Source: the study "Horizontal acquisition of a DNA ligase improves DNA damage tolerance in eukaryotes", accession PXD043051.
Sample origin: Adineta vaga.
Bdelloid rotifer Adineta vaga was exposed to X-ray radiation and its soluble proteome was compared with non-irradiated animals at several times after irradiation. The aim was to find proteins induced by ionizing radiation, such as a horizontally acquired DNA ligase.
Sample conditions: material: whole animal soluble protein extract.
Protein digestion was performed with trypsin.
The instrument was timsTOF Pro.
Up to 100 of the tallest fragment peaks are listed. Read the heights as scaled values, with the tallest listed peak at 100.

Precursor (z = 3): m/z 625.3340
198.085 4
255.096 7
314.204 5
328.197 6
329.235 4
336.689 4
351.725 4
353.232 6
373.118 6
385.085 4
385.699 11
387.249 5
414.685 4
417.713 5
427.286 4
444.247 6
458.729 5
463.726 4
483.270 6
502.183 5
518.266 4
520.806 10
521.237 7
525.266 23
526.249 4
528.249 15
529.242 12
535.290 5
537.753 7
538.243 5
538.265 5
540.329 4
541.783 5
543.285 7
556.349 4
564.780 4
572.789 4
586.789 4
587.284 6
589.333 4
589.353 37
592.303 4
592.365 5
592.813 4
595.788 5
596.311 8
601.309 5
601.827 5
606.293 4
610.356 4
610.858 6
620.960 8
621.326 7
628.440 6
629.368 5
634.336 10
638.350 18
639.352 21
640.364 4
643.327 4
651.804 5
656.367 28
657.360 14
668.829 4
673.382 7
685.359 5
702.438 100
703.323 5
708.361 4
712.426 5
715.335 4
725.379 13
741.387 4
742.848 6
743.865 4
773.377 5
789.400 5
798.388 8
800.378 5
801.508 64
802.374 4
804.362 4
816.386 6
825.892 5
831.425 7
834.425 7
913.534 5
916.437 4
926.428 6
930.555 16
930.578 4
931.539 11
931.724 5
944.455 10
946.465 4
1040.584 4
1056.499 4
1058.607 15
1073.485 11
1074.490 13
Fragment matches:
702.438,y6
801.508,y7
589.353,y5
656.367,b5
525.266,b4-H2O
638.350,b5-H2O
930.555,y8
1058.607,y9
528.249,b8-H2O++
657.360,y11-H2O++
1074.490,b8 isotope
1073.485,b8
944.455,b7
520.806,y9-H2O++
798.388,b6-H2O
543.285,b4
926.428,b7-H2O
816.386,b6
601.309,y10-NH3++
913.534,y8-NH3
741.387,b12-H2O++
351.725,y6++
463.726,b7-H2O++
1040.584,y9-H2O
526.249,b4-NH3
586.789,b9++
643.327,b10++
Best match: ELK[Carbamidomethyl]DIC[Carbamidomethyl]QEVLTLLDK
Reliability: tentative
Next best: [Carbamidomethyl]-ELKDIC[Carbamidomethyl]QEVLTLLDK [doubtful]
Positional isomers that this scan does not fully resolve.
Precursor neutral mass: 1872.980 Da